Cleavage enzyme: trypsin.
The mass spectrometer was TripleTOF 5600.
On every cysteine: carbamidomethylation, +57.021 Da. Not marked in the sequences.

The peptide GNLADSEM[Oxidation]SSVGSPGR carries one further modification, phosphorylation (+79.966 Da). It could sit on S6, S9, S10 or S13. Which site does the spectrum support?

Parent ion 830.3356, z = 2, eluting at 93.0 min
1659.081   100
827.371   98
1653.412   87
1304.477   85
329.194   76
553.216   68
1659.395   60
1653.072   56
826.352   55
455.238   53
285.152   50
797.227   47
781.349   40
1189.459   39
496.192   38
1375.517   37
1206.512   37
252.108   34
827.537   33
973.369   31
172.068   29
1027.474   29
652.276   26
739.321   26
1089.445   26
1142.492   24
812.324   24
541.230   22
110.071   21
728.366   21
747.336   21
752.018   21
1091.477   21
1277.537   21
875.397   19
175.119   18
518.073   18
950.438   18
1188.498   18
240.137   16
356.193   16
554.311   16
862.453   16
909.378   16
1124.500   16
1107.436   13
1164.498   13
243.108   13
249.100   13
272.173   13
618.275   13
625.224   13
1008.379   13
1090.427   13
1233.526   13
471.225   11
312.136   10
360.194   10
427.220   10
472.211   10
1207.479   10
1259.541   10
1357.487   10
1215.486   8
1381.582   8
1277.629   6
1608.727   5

The site that agrees with y4 at 496.192, y5 at 553.216 and y6 at 652.276 is S13 and not S10. Checked against y4 at 496.192, y5 at 553.216 and y6 at 652.276: S13 fits, no fit for S9. S13 fits y4 at 496.192, y5 at 553.216 and y8 at 826.352; the alternative, S6, fails to. Position of the modification: S13. Written out: GNLADSEM[Oxidation]SSVGS[Phospho]PGR.

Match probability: 99%
Annotated peaks: {"175.119": "y1", "285.152": "b3", "329.194": "y3", "356.193": "b4", "455.238": "y5-H3PO4", "471.225": "b5", "496.192": "y4", "541.230": "b6-NH3", "553.216": "y5", "554.311": "y6-H3PO4", "652.276": "y6", "728.366": "y8-H3PO4", "739.321": "y7", "781.349": "parent-H3PO4²⁺", "826.352": "y8", "875.397": "y9-H3PO4", "909.378": "y9-CH4SO", "973.369": "y9", "1008.379": "b10", "1089.445": "b11-H2O", "1090.427": "b11-NH3", "1091.477": "y11-H3PO4", "1164.498": "b12", "1189.459": "y11", "1206.512": "y12-H3PO4", "1233.526": "b13-H3PO4", "1277.537": "y13-H3PO4", "1304.477": "y12", "1357.487": "y13-H2O", "1375.517": "y13"}